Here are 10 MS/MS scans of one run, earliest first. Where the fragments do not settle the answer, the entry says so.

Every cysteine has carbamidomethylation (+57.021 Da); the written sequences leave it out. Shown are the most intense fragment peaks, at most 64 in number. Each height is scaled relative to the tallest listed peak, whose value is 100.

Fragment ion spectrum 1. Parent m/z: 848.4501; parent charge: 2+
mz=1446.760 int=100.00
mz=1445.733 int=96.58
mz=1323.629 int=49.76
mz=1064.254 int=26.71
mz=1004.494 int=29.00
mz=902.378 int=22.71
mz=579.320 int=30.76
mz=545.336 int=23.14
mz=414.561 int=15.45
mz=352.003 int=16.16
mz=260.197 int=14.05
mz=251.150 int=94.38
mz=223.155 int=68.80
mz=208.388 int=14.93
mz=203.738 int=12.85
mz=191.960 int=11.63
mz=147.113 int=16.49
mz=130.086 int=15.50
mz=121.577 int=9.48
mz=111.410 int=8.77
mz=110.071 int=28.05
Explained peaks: 147.113 y1 +K, 260.197 y2 +I, 545.336 y5 +GDI, 1004.494 y9, 1445.733 y13, 251.150 b2 +HL, 579.320 b5 +SIQ, 1323.629 b12, 130.086 y1-NH3, 223.155 a2, 110.071 immonium H
Potential peptides:
1. HLSIQLSENEGDIIK [99%]
Formula: C73H122N20O26 | From protein: Putative lipid kinase SAV0726 (SAV0726, Q99VP7)

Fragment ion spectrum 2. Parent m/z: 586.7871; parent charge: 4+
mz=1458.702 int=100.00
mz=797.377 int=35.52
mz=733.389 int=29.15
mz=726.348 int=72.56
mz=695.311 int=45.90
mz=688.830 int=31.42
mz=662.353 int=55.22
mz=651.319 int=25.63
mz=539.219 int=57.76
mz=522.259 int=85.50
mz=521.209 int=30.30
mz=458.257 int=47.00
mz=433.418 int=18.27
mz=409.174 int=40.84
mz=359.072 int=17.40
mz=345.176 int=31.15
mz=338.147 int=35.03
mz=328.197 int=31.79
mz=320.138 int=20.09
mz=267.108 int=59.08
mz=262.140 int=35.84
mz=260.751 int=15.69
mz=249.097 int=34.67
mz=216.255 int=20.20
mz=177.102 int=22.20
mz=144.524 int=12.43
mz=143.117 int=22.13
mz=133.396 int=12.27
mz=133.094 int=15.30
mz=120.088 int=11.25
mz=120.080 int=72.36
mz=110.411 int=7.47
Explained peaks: 262.140 y2 +DK, 409.174 y3 +M(ox), 522.259 y4 +L, 726.348 y6 +GF, 267.108 b2 +EH, 338.147 b3 +A, 539.219 b5 +SN, 695.311 b7 +VG, 345.176 y3-CH4SO, 651.319 y5-H2O, 662.353 y6-CH4SO, 733.389 y7-CH4SO, 249.097 b2-H2O, 320.138 b3-H2O, 521.209 b5-H2O, 1458.702 b14-H2O, 120.080 immonium F
Potential peptides:
1. EHASNVGISTHLETAAGFLM(ox)DK [90%]
Formula: C100H158N28O35S

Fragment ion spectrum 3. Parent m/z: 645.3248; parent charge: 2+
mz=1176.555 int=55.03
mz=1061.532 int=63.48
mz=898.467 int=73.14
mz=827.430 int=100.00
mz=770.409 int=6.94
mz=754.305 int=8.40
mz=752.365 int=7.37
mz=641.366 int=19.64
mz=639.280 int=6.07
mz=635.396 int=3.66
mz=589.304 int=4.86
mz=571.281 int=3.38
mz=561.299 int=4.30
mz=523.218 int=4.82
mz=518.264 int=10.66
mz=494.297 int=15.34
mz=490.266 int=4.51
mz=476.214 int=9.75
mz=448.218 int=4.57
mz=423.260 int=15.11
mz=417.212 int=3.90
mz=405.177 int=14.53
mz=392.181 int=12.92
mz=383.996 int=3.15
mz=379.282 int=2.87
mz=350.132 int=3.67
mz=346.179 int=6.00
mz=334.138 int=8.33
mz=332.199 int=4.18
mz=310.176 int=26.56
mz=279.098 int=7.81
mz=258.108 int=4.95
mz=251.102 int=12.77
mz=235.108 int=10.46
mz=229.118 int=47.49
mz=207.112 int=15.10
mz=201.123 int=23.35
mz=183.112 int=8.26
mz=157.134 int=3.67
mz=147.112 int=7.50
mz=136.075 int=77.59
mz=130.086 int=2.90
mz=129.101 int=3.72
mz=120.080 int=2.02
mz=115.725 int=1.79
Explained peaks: 147.112 y1 +K, 310.176 y2 +Y, 423.260 y3 +L, 494.297 y4 +A, 641.366 y5 +F, 770.409 y6 +E, 827.430 y7 +G, 898.467 y8 +A, 1061.532 y9 +Y, 1176.555 y10 +D, 229.118 b2 +ID, 392.181 b3 +Y, 129.101 y1-H2O, 130.086 y1-NH3, 201.123 a2, 207.112 int YA-CO, 235.108 int YA, 251.102 int DY-CO, 258.108 int AGE, 279.098 int DY, 332.199 int FAL, 334.138 int GEF, 350.132 int DYA, 405.177 int AGEF, 120.080 immonium F, 136.075 immonium Y
Potential peptides:
1. IDYAGEFALYK [99%]
Formula: C62H88N12O18

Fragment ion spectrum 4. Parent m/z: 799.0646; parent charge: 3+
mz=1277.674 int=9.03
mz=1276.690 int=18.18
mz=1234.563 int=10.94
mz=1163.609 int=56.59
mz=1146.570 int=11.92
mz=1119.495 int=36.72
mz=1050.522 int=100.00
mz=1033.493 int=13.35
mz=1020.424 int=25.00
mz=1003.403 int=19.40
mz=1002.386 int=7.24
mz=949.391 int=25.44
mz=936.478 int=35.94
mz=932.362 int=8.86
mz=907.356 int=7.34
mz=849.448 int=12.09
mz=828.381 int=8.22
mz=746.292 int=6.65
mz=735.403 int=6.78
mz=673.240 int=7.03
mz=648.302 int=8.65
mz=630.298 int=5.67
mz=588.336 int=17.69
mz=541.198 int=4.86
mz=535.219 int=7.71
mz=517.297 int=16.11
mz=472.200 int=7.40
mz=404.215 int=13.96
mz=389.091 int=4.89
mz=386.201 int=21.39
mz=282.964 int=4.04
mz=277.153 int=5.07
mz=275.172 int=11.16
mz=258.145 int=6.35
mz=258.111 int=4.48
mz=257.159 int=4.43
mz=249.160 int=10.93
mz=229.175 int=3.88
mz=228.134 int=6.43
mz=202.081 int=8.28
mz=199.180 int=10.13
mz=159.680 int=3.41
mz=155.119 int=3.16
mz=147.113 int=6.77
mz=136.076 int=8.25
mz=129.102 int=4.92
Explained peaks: 147.113 y1 +K, 275.172 y2 +Q, 404.215 y3 +E, 517.297 y4 +I, 588.336 y5 +A, 735.403 y6 +F, 849.448 y7 +N, 936.478 y8 +S, 1050.522 y9 +N, 1163.609 y10 +I, 1276.690 y11 +I, 277.153 b2 +IY, 648.302 b5 +QNE, 949.391 b8 +DAD, 1020.424 b9 +A, 1119.495 b10 +V, 129.102 y1-H2O, 257.159 y2-H2O, 258.145 y2-NH3, 386.201 y3-H2O, 1033.493 y9-NH3, 1146.570 y10-NH3, 932.362 b8-NH3, 1003.403 b9-NH3, 249.160 a2, 202.081 int NS, 228.134 int IN, 535.219 int YQNE, 136.076 immonium Y
Potential peptides:
1. IYQNEDADAVIINSNFAIEQK [99%]
Formula: C105H163N27O37

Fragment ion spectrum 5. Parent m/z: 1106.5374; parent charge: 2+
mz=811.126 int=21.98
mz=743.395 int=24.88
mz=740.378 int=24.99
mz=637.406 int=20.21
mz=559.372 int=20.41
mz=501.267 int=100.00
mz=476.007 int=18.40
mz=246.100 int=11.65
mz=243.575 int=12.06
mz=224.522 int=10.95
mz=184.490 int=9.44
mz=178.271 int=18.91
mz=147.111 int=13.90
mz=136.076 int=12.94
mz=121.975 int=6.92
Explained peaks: 147.111 y1 +K, 501.267 y4 +PQE, 743.395 y6 +LE, 136.076 immonium Y
Potential peptides:
1. TDAGYDIFSAETVVLEPQEK [60%]
2. other [40%]

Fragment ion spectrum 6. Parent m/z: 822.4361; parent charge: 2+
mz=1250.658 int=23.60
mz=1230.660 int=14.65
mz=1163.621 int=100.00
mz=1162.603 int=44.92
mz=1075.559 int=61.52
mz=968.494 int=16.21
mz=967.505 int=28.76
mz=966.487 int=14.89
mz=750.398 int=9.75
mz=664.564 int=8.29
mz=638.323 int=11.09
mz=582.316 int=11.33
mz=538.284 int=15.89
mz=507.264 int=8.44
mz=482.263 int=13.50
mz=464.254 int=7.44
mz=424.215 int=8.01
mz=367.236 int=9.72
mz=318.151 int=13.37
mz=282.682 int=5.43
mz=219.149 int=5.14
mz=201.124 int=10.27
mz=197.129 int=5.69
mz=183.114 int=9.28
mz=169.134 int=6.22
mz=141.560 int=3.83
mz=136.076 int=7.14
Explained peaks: 424.215 y3 +NYK, 966.487 y8, 1162.603 y10 +PV, 482.263 b5, 464.254 b5-H2O, 136.076 immonium Y
Potential peptides:
1. (pyro)-QGIISPVTDLNVNYK [60%]
2. other [40%]

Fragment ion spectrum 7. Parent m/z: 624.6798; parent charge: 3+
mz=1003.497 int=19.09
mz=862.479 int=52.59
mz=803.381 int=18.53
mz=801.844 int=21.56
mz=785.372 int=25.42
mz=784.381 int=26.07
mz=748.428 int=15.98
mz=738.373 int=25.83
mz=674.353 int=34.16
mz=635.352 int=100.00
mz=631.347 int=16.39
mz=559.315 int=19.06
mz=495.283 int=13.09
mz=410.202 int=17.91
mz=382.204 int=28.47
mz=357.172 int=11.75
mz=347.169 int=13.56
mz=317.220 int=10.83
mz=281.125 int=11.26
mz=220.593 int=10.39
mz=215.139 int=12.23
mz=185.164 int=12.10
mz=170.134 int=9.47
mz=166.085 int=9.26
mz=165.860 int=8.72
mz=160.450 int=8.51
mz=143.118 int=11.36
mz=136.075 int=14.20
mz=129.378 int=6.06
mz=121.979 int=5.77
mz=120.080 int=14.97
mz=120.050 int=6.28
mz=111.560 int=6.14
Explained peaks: 317.220 y3 +GIK, 635.352 y7, 748.428 y8 +L, 862.479 y9 +N, 784.381 b7, 410.202 b4-H2O, 120.080 immonium F
Potential peptides:
1. EQGIQVELLNLGGGFGIK [90%]
Formula: C84H138N22O26

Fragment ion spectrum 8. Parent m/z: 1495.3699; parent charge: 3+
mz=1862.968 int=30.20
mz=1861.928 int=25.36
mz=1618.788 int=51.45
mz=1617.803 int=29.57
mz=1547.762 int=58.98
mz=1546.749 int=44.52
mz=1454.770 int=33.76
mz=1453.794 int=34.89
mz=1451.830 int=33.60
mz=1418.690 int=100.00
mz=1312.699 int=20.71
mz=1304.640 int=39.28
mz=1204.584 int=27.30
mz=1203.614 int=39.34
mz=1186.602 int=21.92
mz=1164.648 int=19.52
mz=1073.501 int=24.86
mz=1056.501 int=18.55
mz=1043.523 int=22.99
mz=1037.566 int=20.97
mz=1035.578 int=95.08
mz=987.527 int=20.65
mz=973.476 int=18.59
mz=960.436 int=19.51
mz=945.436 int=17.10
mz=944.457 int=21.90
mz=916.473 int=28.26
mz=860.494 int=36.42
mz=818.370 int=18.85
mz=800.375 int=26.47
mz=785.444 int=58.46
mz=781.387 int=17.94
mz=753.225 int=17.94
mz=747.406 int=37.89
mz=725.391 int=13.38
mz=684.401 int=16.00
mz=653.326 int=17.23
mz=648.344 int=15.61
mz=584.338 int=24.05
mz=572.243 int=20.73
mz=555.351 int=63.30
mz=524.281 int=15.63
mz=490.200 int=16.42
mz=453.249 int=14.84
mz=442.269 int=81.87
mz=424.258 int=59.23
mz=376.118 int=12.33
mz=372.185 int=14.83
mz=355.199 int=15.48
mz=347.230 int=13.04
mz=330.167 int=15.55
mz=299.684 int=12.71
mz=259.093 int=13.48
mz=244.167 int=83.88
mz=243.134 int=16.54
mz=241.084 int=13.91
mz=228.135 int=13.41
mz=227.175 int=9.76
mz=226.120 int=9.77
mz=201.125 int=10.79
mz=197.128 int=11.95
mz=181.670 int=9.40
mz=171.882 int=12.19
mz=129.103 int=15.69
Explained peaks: 244.167 y2 +PK, 442.269 y4 +PT, 555.351 y5 +L, 684.401 y6 +E, 785.444 y7 +T, 916.473 y8 +M, 987.527 y9 +A, 1203.614 y11 +SE, 1304.640 y12 +T, 1418.690 y13 +N, 1546.749 y14 +Q, 1617.803 y15 +A, 584.338 b7, 747.406 b8 +Y, 860.494 b9 +I, 129.103 y1-H2O, 424.258 y4-H2O, 800.375 y15-H2O++, 228.135 int VAG, 241.084 int EE-H2O, 243.134 int IE, 259.093 int EE, 330.167 int SEI, 490.200 int ELCS, 1547.762 y14 isotope
Potential peptides:
1. LVAGSGVYICNECIELCSEIVEEELAQNTSEAMTELPTPK [90%]
Formula: C189H307N47O70S4 | From protein: ATP-dependent Clp protease ATP-binding subunit ClpX (clpX, P63789)

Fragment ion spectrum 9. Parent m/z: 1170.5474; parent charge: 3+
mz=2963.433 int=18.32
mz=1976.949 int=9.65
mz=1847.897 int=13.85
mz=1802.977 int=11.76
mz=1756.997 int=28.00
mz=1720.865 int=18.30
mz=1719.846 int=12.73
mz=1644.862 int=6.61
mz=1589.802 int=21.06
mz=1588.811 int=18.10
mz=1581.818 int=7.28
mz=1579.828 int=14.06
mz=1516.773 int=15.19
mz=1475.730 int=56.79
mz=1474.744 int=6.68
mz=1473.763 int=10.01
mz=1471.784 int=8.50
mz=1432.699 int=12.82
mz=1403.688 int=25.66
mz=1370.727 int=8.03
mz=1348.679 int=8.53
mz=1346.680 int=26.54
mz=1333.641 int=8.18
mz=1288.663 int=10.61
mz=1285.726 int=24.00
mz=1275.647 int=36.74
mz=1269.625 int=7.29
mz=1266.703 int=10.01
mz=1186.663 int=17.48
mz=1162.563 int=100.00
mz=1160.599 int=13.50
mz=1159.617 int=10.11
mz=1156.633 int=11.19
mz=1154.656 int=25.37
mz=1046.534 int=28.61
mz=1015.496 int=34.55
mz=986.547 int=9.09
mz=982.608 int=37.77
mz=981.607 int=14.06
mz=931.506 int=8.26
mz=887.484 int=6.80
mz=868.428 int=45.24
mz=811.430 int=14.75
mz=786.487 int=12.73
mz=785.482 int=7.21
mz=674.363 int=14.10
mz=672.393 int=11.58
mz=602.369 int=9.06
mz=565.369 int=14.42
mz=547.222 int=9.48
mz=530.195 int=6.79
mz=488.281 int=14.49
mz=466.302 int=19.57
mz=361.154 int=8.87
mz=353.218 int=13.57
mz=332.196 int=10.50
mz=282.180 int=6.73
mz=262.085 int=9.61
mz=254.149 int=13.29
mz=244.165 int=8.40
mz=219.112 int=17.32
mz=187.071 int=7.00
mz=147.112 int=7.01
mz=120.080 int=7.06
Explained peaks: 868.428 y7, 1015.496 y8 +F, 1162.563 y9 +F, 1275.647 y10 +I, 1346.680 y11 +A, 1475.730 y12 +E, 1588.811 y13 +L, 1719.846 y14 +M, 1976.949 y16 +QE, 2963.433 y26, 187.071 b2 +DA, 547.222 b5 +VNM(ox), 530.195 b5-NH3, 332.196 int AIF, 361.154 int VNM(ox), 120.080 immonium F, 1589.802 y13 isotope
Potential peptides:
1. DAVNM(ox)VEAGASEITEQEMLEAIFFGHEEIQR [90%]
Formula: C150H233N39O54S2 | From protein: Polyribonucleotide nucleotidyltransferase (pnp, Q99UJ8)

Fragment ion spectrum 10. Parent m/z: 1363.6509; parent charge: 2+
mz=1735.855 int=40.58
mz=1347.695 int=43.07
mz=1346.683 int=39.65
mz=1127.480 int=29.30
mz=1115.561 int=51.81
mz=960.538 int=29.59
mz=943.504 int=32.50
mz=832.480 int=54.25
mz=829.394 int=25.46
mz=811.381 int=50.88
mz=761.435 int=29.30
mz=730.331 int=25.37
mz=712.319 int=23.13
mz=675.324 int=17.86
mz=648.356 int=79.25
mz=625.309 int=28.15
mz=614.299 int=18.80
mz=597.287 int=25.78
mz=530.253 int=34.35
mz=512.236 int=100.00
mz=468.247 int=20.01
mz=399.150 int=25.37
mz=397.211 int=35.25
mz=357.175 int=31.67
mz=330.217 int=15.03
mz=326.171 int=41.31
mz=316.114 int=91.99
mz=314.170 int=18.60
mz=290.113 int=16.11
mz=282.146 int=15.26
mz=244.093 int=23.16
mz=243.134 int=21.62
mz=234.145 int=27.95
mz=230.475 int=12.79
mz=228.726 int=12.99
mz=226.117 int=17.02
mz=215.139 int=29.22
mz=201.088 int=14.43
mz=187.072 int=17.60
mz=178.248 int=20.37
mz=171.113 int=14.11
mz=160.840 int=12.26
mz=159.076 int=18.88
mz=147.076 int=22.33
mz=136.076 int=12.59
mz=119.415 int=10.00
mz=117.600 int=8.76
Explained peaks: 234.145 y2 +SK, 648.356 y6, 761.435 y7 +I, 832.480 y8 +A, 960.538 y9 +Q, 187.072 b2 +DA, 316.114 b3 +E, 530.253 b5 +IT, 943.504 y9-NH3, 512.236 b5-H2O, 159.076 a2, 201.088 int AE, 215.139 int IT, 243.134 int EI, 244.093 int ADG, 314.170 int AEI, 136.076 immonium Y
Potential peptides:
1. DAEITIYADGSDESDAIQAISDVLSK [90%]
Formula: C115H184N28O48

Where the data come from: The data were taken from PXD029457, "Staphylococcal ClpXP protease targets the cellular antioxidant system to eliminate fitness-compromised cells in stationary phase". Organism of origin: Staphylococcus aureus. The peptides result from digestion with trypsin. The peptides were measured on Orbitrap Fusion Lumos.